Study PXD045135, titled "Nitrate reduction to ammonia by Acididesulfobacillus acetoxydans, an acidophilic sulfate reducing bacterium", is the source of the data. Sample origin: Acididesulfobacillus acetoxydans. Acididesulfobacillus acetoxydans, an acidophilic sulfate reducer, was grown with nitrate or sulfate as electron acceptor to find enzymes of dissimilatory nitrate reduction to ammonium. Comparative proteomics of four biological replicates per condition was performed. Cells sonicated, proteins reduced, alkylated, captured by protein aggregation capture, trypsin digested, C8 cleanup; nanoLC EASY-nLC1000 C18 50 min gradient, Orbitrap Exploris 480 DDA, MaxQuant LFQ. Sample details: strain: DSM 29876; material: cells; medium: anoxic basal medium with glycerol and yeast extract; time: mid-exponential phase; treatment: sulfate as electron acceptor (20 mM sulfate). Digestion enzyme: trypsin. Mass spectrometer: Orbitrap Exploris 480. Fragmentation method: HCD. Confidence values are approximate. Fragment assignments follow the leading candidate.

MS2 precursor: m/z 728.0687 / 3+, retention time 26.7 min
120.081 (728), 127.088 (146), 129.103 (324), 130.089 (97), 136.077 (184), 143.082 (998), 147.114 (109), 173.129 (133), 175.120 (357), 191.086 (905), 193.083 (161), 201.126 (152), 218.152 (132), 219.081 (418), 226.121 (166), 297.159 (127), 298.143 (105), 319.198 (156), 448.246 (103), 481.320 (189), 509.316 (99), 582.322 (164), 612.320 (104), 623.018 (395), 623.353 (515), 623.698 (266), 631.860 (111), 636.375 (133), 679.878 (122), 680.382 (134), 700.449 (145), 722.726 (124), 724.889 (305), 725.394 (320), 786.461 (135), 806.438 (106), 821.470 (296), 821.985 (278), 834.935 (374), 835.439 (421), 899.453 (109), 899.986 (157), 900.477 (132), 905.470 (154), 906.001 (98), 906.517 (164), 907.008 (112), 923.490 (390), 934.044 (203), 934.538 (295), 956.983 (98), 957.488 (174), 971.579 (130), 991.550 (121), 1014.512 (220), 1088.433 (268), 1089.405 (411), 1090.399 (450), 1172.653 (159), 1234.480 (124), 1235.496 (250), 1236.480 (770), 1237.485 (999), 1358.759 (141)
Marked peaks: 175.120 y1 +R, 700.449 y6, 971.579 y9 +GDV, 1172.653 y11 +NS, 636.375 y12^2+ +V, 1358.759 y13 +S, 679.878 y13^2+, 821.470 y16^2+ +AIV, 934.044 y18^2+ +PQ, 991.550 y19^2+ +D, 201.126 b2 +VT, 725.394 b7, 298.143 b3-H2O, 806.438 b8-H2O, 173.129 a2, 680.382 y13^2+ M+1, 934.538 y18^2+ M+1
Assignment: VTDPQAIVSVNSGDVLQVGKR (very likely, 90%)
Molecular formula: C93H160N28O32 | Monoisotopic mass: 2181.1753 Da | Precursor mass error: +4.1 ppm | Matched intensity: 19% | Cleavages seen: 10 of 20